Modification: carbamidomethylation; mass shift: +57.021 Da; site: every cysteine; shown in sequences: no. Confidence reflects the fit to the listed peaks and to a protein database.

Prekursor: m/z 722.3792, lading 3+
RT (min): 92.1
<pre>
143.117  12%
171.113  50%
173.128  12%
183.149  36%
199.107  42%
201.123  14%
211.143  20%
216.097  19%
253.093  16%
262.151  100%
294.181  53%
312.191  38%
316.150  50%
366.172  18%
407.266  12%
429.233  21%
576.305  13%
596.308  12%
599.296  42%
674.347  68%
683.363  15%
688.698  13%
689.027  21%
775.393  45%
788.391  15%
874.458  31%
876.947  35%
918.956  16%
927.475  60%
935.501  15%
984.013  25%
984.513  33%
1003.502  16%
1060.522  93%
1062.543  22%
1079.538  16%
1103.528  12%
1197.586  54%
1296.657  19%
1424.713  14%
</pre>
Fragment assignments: y2 +SR at 262.151; y6 at 674.347; y7 +T at 775.393; y8 +V at 874.458; y9 +E at 1003.502; y10 +G at 1060.522; y11 +H at 1197.586; y11^2+ at 599.296; y12 +V at 1296.657; y13 +Q at 1424.713; y16^2+ +NTL at 876.947; y17^2+ +T at 927.475; y18^2+ +L at 984.013; y19^3+ +P at 688.698; b2 +TP at 199.107; b3 +L at 312.191; y17-NH3^2+ at 918.956; b3-H2O at 294.181; a2 at 171.113; internal VT-CO at 173.128; internal PL-CO at 183.149; internal VT at 201.123; internal PL at 211.143; internal TN at 216.097; internal LSD at 316.150; y19^3+ 13C at 689.027; y18^2+ 13C at 984.513
Hits:
1. TPLTNTLQVHGEVTPLSDSR [0.99]
PTMs: none
Formula: C92H153N27O33
Calculated monoisotopic mass: 2164.1124 Da
Mass error: +1.6 ppm
Share of listed intensity explained: 84%
Cleavages seen: 13 of 19
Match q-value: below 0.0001
From protein: DOMON-like domain-containing protein (Bd2499, Q6MKA7)
Taxon: Bdellovibrio bacteriovorus

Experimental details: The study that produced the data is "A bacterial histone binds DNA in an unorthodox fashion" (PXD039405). Proteins were cut into peptides with trypsin. The experiment used HCD for fragmentation.